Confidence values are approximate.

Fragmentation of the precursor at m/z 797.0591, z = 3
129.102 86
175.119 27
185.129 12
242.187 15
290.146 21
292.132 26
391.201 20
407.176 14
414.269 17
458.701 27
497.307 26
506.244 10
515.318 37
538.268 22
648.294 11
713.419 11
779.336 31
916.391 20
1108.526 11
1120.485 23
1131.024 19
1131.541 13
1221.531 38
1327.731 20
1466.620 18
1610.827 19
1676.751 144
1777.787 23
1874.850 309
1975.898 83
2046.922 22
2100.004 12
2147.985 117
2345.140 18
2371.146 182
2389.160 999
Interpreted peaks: y1 (175.119), b2 (242.187), y2 (290.146), b4 (414.269), y7^2 (458.701), b5-H2O (497.307), b5 (515.318), y5 (648.294), b7 (713.419), y6 (779.336), y7 (916.391), y9 (1120.485), y21^2 (1131.024), y10 (1221.531), y13 (1466.620), b16 (1610.827), y15 (1676.751), y16 (1777.787), y17 (1874.850), y18 (1975.898), y19 (2046.922), b20 (2100.004), y20 (2147.985), precursor (2389.160)
Candidates: {"KLTATPTPLGGMTGFHMQTEDR": "99%"}
PTMs: none; Elemental formula: C102H165N29O33S2; Cleavages seen: 15 of 21; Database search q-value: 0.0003; Protein's organism: Homo sapiens

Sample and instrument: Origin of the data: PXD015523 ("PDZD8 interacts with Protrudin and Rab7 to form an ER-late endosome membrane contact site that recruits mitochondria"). Taxon: Homo sapiens. The study identifies interaction partners of the ER protein PDZD8 and of Protrudin (ZFYVE27) to characterise an ER–late endosome membrane contact site. Endogenous proteins were immunoprecipitated from crosslinked HCT116 cells with anti-PDZD8 or anti-Protrudin antibodies, or without antibody as control, in three biological replicates each, and analysed by label-free mass spectrometry. Sample details: strain: HCT116; material: cells; treatment: DSP crosslinking; extract: immunoprecipitation, on-bead tryptic digest. Proteins were subjected to digestion with trypsin. Mass spectrometer used: Q Exactive Plus. Fragments with a clear isotope pattern were recalculated as singly charged ions.